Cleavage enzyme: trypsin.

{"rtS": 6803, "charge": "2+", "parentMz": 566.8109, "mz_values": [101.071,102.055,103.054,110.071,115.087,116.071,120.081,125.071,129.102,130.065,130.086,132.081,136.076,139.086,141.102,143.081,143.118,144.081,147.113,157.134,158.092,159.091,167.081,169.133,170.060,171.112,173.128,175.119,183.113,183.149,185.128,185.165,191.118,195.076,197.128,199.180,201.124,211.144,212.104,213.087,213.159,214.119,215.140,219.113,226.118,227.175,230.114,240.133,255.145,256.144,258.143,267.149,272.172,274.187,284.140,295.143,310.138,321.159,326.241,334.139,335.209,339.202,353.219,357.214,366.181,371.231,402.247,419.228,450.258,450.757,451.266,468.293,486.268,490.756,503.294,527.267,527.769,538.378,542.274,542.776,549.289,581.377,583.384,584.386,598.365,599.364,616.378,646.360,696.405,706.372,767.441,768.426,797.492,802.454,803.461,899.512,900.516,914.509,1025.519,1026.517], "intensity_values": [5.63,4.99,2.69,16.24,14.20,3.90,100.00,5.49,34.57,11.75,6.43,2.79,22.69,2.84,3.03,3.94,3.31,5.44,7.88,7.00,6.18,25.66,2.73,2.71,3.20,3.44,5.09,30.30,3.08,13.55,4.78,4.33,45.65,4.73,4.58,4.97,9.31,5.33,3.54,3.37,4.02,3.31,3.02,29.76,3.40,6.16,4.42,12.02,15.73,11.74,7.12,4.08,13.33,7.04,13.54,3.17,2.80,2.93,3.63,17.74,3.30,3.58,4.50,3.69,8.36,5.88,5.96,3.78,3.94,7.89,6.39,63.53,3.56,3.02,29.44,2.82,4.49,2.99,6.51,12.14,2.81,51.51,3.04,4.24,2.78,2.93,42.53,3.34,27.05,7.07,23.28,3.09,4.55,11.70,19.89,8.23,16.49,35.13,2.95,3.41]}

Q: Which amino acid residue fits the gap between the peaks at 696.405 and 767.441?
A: Between the peaks lies a gap of 71.036, matching alanine (A), for which the residue mass is 71.037.

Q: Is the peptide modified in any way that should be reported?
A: No, there is none to report.

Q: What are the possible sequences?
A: AFFADIPVPR
Confidence: very strong
Other possibilities: none

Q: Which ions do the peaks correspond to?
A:
y1: 175.119
y2: 272.172
y4: 468.293
y5: 581.377
y6: 696.405
y7: 767.441
y8: 914.509
b2: 219.113
b3: 366.181
y1-NH3: 158.092
y2-NH3: 255.145
y4-NH3: 451.266
a2: 191.118
internal-PV-CO: 169.133
internal-IP-CO: 183.149
internal-PV: 197.128
internal-IP: 211.144
internal-FF-CO: 267.149
internal-FF: 295.143
internal-FAD: 334.139
imm(F): 120.081
Likely interfering peptide: EKLLVVNPWLTQVR (3+), giving b2 258.143, y2 274.187, b3 371.231, y3 402.247, y4 503.294, b5 583.384, y5 616.378, y6 802.454, y7 899.512